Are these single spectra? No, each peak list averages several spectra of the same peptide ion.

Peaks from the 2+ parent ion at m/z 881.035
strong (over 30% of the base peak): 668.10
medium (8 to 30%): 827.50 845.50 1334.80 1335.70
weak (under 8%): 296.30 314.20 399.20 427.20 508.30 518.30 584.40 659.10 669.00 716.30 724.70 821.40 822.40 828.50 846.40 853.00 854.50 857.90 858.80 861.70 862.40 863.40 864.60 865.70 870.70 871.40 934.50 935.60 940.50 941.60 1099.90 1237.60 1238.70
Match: ISIIPPSLLPVLSQQR
Estimated probability: 0.90
Close rivals: none
Modified residues: none
Chemical formula: C81H141N21O22
Share of listed intensity explained: 75%
Annotation: 668.10 [y12(2+)] | 1334.80 [y12] | 1335.70 [y12 13C] | 827.50 [y7] | 828.50 [y7 13C] | 724.70 [y13(2+)] | 934.50 [b9] | 940.50 [y8] | 821.40 [b8] | 427.20 [b4] | 1237.60 [y11] | 941.60 [y8 13C] | 822.40 [b8 13C] | 935.60 [b9 13C] | 1238.70 [y11 13C]

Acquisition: The sample material stems from Rattus norvegicus. For these spectra the fragmentation method was CID. MS2 resolution: low (0.5 m/z tolerance).